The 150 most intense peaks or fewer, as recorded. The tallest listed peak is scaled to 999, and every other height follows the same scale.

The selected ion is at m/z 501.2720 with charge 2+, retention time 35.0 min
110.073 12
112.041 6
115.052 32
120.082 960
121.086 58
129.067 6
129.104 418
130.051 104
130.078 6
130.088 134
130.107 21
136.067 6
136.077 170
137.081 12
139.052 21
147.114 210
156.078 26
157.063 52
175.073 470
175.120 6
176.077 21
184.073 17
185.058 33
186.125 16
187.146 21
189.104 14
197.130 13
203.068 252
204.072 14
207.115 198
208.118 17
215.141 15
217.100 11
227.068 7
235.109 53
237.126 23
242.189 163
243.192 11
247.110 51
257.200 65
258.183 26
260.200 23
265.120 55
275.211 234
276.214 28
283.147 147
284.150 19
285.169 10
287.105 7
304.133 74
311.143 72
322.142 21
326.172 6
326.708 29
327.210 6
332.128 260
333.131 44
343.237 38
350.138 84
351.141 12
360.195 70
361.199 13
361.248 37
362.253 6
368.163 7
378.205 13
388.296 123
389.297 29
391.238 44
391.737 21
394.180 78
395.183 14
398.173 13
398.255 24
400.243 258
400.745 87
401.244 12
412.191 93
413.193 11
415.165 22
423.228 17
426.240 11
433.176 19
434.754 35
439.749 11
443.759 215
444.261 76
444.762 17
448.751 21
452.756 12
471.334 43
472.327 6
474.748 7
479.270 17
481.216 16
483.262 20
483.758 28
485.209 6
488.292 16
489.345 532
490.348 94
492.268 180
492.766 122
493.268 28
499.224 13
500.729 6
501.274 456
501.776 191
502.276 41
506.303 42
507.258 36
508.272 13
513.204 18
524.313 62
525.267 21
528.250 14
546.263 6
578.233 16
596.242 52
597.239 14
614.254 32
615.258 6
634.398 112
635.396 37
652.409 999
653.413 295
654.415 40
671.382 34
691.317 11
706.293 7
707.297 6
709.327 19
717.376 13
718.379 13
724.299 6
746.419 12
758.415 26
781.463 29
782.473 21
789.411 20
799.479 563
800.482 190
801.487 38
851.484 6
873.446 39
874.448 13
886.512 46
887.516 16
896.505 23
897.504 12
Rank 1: DSFYTLKK
Reliability: near certain
Chemical formula: C47H72N10O14
Theoretical neutral mass: 1000.5229 Da
Error: +6.5 ppm
Explained intensity: 89%
Cleavages seen: 7 of 7
Marked peaks:
ion	m/z
immonium F	120.082
immonium F M+1	121.086
y1-H2O+	129.104
y1-NH3+	130.088
immonium Y	136.077
immonium Y M+1	137.081
y1+	147.114
a2+	175.073
a2+ M+1	176.077
b2-H2O+	185.058
TL-CO internal	187.146
TL-H2O internal	197.130
b2+	203.068
b2+ M+1	204.072
SF-CO internal	207.115
SF-CO internal M+1	208.118
TL internal	215.141
SF-H2O internal	217.100
SF internal	235.109
YT-CO internal	237.126
LK internal	242.189
LK internal M+1	243.192
YT-H2O internal	247.110
y2-H2O+	257.200
y2-NH3+	258.183
YT internal	265.120
y2+	275.211
y2+ M+1	276.214
FY-CO internal	283.147
FY-CO internal M+1	284.150
FY internal	311.143
a3+	322.142
y5++	326.708
y5++ M+1	327.210
b3-H2O+	332.128
b3-H2O+ M+1	333.131
TLK internal	343.237
b3+	350.138
b3+ M+1	351.141
YTL-H2O internal	360.195
YTL-H2O internal M+1	361.199
YTL internal	378.205
y3+	388.296
y3+ M+1	389.297
y6-H2O++	391.238
y6-H2O++ M+1	391.737
FYT-H2O internal	394.180
FYT-H2O internal M+1	395.183
SFY internal	398.173
y6++	400.243
y6++ M+1	400.745
y6++ M+2	401.244
FYT internal	412.191
FYT internal M+1	413.193
y7-H2O++	434.754
y7++	443.759
y7++ M+1	444.261
y7++ M+2	444.762
y4-H2O+	471.334
a4+	485.209
y4+	489.345
y4+ M+1	490.348
precursor-H2O++	492.268
precursor-H2O++ M+1	492.766
precursor-H2O++ M+2	493.268
SFYT internal	499.224
precursor++	501.274
precursor++ M+1	501.776
precursor++ M+2	502.276
YTLK internal	506.303
b4+	513.204
b5-H2O+	596.242
b5+	614.254
b5+ M+1	615.258
y5-H2O+	634.398
y5-H2O+ M+1	635.396
y5+	652.409
y5+ M+1	653.413
y5+ M+2	654.415
b6-H2O+	709.327
y6-H2O+	781.463
y6-H2O+ M+1	782.473
y6+	799.479
y6+ M+1	800.482
y6+ M+2	801.487
y7+	886.512
y7+ M+1	887.516

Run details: Taxonomy: Homo sapiens. The fragments were produced by HCD.